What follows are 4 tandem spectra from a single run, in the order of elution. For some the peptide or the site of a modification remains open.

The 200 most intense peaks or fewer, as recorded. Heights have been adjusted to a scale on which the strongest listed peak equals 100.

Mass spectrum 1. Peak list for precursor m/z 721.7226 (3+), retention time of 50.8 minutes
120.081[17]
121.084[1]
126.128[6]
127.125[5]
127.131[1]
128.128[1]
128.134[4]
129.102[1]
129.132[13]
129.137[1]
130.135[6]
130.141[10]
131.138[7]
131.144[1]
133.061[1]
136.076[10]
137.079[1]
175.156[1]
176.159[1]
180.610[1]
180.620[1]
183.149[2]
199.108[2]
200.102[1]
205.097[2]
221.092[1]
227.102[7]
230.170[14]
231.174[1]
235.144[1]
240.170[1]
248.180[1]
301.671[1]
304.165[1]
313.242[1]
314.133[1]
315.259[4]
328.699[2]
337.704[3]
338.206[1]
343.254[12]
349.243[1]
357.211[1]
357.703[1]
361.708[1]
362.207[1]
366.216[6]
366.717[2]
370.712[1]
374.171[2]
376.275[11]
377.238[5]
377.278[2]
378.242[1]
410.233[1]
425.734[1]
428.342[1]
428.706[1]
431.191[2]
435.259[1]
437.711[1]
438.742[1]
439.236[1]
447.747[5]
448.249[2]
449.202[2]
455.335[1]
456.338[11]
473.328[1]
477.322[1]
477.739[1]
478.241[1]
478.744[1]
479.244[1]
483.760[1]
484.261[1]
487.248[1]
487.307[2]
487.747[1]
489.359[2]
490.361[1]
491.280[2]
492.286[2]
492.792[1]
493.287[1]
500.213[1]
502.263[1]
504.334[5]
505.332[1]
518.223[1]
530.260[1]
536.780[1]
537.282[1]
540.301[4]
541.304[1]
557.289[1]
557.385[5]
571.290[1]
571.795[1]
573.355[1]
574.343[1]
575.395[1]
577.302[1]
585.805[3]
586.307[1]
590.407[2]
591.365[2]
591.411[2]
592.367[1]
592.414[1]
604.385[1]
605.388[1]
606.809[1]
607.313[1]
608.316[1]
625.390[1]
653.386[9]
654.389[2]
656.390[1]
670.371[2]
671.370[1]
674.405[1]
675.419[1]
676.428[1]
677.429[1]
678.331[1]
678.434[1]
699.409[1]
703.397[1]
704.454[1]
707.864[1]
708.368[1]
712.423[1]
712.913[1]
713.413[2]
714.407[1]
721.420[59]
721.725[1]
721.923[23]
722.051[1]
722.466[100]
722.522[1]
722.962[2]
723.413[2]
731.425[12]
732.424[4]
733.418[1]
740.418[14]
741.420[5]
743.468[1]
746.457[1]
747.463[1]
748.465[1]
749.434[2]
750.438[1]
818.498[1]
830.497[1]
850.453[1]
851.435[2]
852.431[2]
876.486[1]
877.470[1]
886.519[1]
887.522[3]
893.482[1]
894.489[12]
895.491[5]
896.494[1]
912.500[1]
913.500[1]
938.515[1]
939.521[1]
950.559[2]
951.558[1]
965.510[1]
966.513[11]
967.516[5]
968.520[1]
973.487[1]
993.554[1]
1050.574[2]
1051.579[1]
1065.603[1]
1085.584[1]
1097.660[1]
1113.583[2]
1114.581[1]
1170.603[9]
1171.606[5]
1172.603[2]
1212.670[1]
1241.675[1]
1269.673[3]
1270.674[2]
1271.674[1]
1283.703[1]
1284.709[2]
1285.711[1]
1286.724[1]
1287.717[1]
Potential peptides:
* [TMT6plex]-FYISPEFGVYGT[Dehydrated]SQK[TMT6plex] 0.90
Monoisotopic mass: 2162.1454 Da | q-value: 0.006 | Taxon: Oceanidesulfovibrio marinus
Peaks accounted for: immonium F (120.08), tag ion (230.17), b4 (740.42), reporter (129.13), y5 (731.43), y6 (894.49), y1 (376.28), b6 (966.51), immonium Y (136.08), reporter (130.14), b8 (1170.60), b3 (653.39), reporter (131.14), PE internal (227.10), y5++ (366.22), reporter (130.14), reporter (126.13), b6 M+1 (967.52), b8 M+1 (1171.61), y6 M+1 (895.49), b4 M+1 (741.42), b1 (377.24), reporter (127.13), y2 (504.33), y6++ (447.75), reporter (128.13), b2 (540.30), y5 M+1 (732.42), y4++ (337.70), b9 (1269.67), b3 M+1 (654.39), PE-CO internal (199.11), y3 (591.37), y1 M+1 (377.28), y2-NH3 (487.31), PEFG internal (431.19), y5-H2O (713.41), b9 M+1 (1270.67), y5++ M+1 (366.72), b7 (1113.58), y6++ M+1 (448.25), PEF internal (374.17), FG internal (205.10), y8 (1050.57), y4-H2O++ (328.70), b8 M+2 (1172.60), a1 (349.24), y6 M+2 (896.49), y4 (674.41), b2 M+1 (541.30), tag ion M+1 (231.17), precursor+++ (721.73), y5-NH3++ (357.70), b7 M+1 (1114.58), b1 M+1 (378.24), y3-H2O (573.36), a6 (938.52), immonium F M+1 (121.08), PEFGV internal (530.26), a4 (712.42), b6 M+2 (968.52), a3 (625.39), y6-NH3++ (439.24), y8 M+1 (1051.58), y7 (993.55), FGV internal (304.17), SPE internal (314.13), y5-H2O++ (357.21), y3 M+1 (592.37), y3-NH3 (574.34), reporter (129.14), YG internal (221.09), a7 (1085.58), a9 (1241.68), b9 M+2 (1271.67), immonium Y M+1 (137.08), reporter (127.13), reporter (128.13), y4-H2O (656.39), reporter (131.14), y2 M+1 (505.33), y6-H2O++ (438.74), y4++ M+1 (338.21), a6 M+1 (939.52)

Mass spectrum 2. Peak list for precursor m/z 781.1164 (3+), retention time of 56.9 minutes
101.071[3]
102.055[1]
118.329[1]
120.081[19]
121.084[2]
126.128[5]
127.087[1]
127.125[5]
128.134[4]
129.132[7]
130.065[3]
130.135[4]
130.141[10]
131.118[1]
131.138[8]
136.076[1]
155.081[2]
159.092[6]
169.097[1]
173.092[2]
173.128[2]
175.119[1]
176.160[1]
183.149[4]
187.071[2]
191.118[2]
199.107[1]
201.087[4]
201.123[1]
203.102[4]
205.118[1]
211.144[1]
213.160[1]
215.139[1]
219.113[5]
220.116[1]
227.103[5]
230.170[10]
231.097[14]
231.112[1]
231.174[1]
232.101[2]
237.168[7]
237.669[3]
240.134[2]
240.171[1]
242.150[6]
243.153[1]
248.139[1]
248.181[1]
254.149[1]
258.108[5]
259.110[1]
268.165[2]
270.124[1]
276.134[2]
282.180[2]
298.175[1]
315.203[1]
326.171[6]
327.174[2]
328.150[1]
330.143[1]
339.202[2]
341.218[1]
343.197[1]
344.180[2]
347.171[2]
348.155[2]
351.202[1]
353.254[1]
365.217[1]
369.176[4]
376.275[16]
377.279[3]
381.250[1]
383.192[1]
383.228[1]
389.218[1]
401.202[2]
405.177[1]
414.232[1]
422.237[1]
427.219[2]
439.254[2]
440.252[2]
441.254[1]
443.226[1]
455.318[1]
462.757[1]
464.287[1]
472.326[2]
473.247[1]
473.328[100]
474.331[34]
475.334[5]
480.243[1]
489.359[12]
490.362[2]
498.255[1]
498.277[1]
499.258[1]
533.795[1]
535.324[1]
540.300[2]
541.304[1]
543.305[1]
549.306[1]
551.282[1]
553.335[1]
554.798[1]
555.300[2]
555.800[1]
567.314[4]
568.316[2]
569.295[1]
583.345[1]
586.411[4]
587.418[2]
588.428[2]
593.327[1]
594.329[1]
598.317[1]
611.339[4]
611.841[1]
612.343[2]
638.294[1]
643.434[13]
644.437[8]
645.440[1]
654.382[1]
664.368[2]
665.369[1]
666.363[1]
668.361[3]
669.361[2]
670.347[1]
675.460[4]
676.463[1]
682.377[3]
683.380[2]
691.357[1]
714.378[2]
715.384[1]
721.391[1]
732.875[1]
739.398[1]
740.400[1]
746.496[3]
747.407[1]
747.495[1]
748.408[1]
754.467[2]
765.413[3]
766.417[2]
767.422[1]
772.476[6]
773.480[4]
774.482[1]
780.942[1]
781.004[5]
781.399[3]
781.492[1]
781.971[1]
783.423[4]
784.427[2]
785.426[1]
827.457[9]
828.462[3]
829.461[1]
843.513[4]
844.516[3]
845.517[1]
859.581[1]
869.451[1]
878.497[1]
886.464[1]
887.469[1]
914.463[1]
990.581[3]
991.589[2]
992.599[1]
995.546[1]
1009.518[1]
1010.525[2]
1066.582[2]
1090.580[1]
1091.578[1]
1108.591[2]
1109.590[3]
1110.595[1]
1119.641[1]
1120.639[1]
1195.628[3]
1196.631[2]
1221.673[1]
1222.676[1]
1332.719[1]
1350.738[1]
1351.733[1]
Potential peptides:
* [TMT6plex]-QGQGGGLPAAEWTLASVLK[TMT6plex] 0.99
Monoisotopic mass: 2340.3207 Da | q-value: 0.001
Peaks accounted for: y1 (376.28), y2 (489.36), reporter (130.14), tag ion (230.17), b7 (827.46), reporter (131.14), reporter (129.13), immonium W (159.09), reporter (126.13), reporter (127.13), reporter (130.14), reporter (128.13), y4 (675.46), immonium Q (101.07), b11 (1195.63), y1 M+1 (377.28), y5 (746.50), b7 M+1 (828.46), b6 (714.38), y2 M+1 (490.36), y3 (588.43), b11 M+1 (1196.63), b10 (1066.58), immonium E (102.06), b9 (995.55), y6 (859.58), tag ion M+1 (231.17), y5 M+1 (747.50), y4 M+1 (676.46), b7 M+2 (829.46), b6 M+1 (715.38), b3 (543.31)

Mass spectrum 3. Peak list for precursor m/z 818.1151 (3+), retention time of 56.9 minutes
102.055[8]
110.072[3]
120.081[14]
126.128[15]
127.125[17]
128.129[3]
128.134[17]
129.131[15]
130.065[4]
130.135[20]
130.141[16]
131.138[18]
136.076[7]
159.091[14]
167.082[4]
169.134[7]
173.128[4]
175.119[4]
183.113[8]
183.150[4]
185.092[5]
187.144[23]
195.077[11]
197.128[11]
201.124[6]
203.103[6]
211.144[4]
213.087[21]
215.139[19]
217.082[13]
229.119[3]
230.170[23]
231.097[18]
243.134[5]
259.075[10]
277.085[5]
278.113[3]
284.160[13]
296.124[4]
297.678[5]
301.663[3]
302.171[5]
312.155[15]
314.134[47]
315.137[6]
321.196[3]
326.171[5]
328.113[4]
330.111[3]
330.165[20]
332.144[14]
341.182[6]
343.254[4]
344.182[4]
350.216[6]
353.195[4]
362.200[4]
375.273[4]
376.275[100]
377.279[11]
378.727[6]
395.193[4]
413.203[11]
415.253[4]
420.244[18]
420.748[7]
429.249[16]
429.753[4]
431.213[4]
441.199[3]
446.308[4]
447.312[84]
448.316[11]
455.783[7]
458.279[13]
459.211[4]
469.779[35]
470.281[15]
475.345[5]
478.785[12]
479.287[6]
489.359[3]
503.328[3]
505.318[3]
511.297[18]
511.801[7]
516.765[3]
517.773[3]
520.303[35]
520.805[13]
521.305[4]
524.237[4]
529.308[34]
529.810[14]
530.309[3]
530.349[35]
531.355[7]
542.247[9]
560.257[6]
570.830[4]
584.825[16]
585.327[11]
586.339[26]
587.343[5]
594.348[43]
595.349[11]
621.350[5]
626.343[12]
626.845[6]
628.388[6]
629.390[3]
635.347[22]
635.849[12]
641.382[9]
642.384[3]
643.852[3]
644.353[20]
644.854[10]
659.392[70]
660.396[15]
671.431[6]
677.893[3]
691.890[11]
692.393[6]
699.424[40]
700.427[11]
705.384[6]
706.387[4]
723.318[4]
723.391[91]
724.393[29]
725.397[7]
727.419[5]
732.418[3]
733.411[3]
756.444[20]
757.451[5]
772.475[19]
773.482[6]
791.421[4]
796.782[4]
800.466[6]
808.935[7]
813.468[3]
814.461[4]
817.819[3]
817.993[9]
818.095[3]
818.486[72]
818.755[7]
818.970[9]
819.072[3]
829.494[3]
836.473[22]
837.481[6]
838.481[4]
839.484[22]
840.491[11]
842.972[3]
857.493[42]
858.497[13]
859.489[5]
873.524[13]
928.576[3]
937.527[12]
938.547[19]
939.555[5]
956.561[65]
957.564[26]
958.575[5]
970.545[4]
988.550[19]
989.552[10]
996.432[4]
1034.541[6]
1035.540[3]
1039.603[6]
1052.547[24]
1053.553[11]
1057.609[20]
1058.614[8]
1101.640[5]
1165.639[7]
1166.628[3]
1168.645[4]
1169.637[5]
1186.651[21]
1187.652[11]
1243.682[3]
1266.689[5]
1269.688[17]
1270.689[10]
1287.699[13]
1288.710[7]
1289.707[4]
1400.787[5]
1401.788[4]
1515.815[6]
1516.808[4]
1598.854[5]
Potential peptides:
* [TMT6plex]-LN[Deamidated]QIGTVTETLDTIEM[Oxidation]AK[TMT6plex] 0.98
Monoisotopic mass: 2451.3184 Da | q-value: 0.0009 | Taxon: Oceanidesulfovibrio marinus
Peaks accounted for: y1 (376.28), y4 (723.39), y2 (447.31), y4-CH4SO (659.39), b7 (956.56), TET-H2O internal (314.13), y3 (594.35), b6 (857.49), b4 (699.42), y3-CH4SO (530.35), y4 M+1 (724.39), b3 (586.34), b7 M+1 (957.56), y7 (1052.55), TL-CO internal (187.14), tag ion (230.17), y5 (836.47), b6-H2O (839.48), TE-H2O internal (213.09), b9 (1186.65), VTE internal (330.17), b8 (1057.61), reporter (130.14), b5 (756.44), TL internal (215.14), y7-CH4SO (988.55), b7-H2O (938.55), y5-CH4SO (772.48), TE internal (231.10), reporter (131.14), b10-H2O (1269.69), reporter (127.13), reporter (128.13), reporter (130.14), reporter (129.13), VTE-H2O internal (312.16), y4-CH4SO M+1 (660.40), reporter (126.13), TET internal (332.14), b2 (458.28), TVT-H2O internal (284.16), DT internal (217.08), b6 M+1 (858.50), b10 (1287.70), y6-CH4SO (873.52), y6 (937.53), b4 M+1 (700.43), y3 M+1 (595.35), y2 M+1 (448.32), TL-H2O internal (197.13), y1 M+1 (377.28), b9 M+1 (1187.65), y7 M+1 (1053.55), b6-H2O M+1 (840.49), b10-H2O M+1 (1270.69), EM[Oxidation]-H2O internal (259.08), y7-CH4SO M+1 (989.55), b8 M+1 (1058.61), TV-H2O internal (183.11), immonium E (102.06), y3-CH4SO M+1 (531.36), y4 M+2 (725.40), b10 M+1 (1288.71), y8 (1165.64), TV internal (201.12), b12 (1515.82), y4-H2O (705.38), y7-H2O (1034.54), b8-H2O (1039.60), y5-CH4SO M+1 (773.48), TET-H2O internal M+1 (315.14), y5 M+1 (837.48), TE-CO internal (203.10), a4 (671.43), y9 (1266.69), b11 (1400.79), b5 M+1 (757.45), b13-H2O (1598.85), ETL-H2O internal (326.17), TVT internal (302.17), b3 M+1 (587.34), b7 M+2 (958.58), EM[Oxidation] internal (277.09), y8-CH4SO (1101.64), b7-H2O M+1 (939.56), y3++ (297.68), IE internal (243.13), y4-H2O++ (353.20), b9-H2O (1168.65), b1 (343.25), ETLD internal (459.21), precursor-CH4SO+++ (796.78), y5 M+2 (838.48), b11 M+1 (1401.79), b10 M+2 (1289.71), y4++ (362.20), TV-CO internal (173.13), y4-H2O M+1 (706.39), TVTE internal (431.21), b12 M+1 (1516.81), ETL internal (344.18), LD internal (229.12), y7-H2O M+1 (1035.54), a6 (829.49), reporter (128.13)

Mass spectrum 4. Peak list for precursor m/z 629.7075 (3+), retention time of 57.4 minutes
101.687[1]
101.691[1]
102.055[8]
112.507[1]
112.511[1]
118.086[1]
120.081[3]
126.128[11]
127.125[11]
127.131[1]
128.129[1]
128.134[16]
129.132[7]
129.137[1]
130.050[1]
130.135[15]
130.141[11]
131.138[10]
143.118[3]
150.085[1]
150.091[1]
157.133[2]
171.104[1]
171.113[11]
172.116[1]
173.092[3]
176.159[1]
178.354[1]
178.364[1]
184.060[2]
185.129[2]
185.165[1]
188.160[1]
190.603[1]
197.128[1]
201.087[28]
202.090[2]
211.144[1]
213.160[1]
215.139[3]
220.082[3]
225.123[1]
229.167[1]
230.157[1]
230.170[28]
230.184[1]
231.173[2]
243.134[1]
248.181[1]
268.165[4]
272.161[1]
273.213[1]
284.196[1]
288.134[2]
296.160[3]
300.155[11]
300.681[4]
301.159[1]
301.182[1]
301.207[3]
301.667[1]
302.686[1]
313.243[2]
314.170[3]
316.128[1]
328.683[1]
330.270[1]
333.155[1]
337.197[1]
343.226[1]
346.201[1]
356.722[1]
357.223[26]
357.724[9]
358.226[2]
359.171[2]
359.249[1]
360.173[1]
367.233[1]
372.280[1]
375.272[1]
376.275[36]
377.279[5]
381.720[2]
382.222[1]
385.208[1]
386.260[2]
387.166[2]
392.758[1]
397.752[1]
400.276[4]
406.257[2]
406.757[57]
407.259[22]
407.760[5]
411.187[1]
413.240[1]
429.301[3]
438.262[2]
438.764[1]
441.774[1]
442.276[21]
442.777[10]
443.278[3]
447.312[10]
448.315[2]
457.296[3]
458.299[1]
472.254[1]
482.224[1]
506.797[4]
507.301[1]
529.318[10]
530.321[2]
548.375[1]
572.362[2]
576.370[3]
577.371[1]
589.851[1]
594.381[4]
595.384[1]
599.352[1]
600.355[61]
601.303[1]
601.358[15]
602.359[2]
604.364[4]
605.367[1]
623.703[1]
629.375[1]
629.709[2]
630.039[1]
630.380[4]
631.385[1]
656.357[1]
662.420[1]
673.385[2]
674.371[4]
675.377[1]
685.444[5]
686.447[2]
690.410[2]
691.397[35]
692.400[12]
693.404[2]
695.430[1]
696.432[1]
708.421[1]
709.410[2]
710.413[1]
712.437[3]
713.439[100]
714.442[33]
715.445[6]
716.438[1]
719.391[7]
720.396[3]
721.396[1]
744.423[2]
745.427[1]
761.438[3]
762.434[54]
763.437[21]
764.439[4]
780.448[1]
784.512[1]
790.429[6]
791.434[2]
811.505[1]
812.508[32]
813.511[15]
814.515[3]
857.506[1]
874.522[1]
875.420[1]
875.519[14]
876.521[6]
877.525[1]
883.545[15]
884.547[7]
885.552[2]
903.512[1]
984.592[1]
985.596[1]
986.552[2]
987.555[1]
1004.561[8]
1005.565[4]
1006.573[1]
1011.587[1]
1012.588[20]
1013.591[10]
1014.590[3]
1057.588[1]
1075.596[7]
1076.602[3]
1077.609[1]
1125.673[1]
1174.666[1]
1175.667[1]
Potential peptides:
* [TMT6plex]-GLEALLGAQ[Deamidated]AEGLGK[TMT6plex] at M+1 0.50
Peaks accounted for: b5 (713.44), b4 (600.36), y1 (376.28), b5 M+1 (714.44), tag ion (230.17), reporter (128.13), b7 (883.55), reporter (130.14), b4 M+1 (601.36), EGL internal (300.16), reporter (126.13), reporter (127.13), reporter (130.14), b3 (529.32), reporter (131.14), immonium E (102.06), reporter (129.13), b7 M+1 (884.55), b5 M+2 (715.45), y1 M+1 (377.28), a5 (685.44), b2 (400.28), LEA internal (314.17), LEA-H2O internal (296.16), tag ion M+1 (231.17), b3 M+1 (530.32), b4 M+2 (602.36), a4 (572.36), b7 M+2 (885.55), precursor+++ M+1 (629.71), a5 M+1 (686.45), EGL internal M+1 (301.16), b5-H2O (695.43), reporter (127.13), reporter (129.14), precursor+++ M+2 (630.04), y1-NH3 (359.25), reporter (128.13), a2 (372.28), precursor+++ (629.38), LLG internal (284.20), b5-H2O M+1 (696.43)

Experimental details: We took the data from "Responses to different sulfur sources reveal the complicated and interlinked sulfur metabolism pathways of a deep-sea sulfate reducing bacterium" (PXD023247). The analysed material came from Oceanidesulfovibrio marinus. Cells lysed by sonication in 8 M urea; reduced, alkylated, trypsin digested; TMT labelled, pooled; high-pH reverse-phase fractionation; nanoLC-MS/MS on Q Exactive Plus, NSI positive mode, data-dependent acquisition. Experimental condition: run type: fraction series; strain: CS1; material: cells. The protease here was trypsin. The measurements used Q Exactive Plus as the mass spectrometer and HCD for fragmentation.